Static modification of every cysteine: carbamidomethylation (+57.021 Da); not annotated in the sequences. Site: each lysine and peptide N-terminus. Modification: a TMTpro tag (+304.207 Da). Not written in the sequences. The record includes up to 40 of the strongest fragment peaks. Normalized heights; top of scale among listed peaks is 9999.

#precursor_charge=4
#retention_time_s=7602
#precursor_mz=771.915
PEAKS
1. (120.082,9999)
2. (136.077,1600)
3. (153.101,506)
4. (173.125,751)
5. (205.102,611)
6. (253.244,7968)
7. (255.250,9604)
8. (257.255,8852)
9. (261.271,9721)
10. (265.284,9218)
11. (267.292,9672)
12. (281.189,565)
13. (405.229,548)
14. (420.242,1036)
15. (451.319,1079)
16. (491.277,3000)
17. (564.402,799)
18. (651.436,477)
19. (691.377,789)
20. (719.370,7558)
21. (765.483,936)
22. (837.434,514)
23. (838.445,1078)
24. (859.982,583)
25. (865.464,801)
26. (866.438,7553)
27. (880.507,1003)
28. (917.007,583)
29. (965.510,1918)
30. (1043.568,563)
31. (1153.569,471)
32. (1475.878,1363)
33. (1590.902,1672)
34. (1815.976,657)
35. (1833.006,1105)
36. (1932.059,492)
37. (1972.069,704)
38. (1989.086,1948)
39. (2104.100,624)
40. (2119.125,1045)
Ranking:
#1 DAPMFVMGVNQDKYDNSLK (99%)
Modifications: only the fixed ones; Monoisotopic mass: 3083.6242 Da; Intensity explained: 45%; Bond coverage: 17 of 18; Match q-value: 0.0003; Termini: one end was not made by the enzyme
Labelled peaks:
- y1, 451.319
- y2, 564.402
- y3, 651.436
- y4, 765.483
- y5, 880.507
- y6, 1043.568
- y7, 1475.878
- y8, 1590.902
- y9++, 859.982
- y10, 1833.006
- y10++, 917.007
- y11, 1932.059
- y12, 1989.086
- y17+++, 865.464
- b1, 420.242
- b2, 491.277
- b4, 719.370
- b5, 866.438
- b6, 965.510
- b8, 1153.569
- y10-NH3, 1815.976
- y12-NH3, 1972.069
- a4, 691.377
- a5, 838.445
- imm F, 120.082
- imm Y, 136.077

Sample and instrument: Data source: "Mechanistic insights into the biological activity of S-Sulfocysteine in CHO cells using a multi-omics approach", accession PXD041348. Organism(s): Cricetulus griseus. Sample details: run type: fraction series; strain: CHO-K1 GS; material: cells; extract: tryptic peptides, high pH reversed-phase fraction; fraction: fraction 3. The protein sample was treated with trypsin for digestion. Instrument | timsTOF Pro.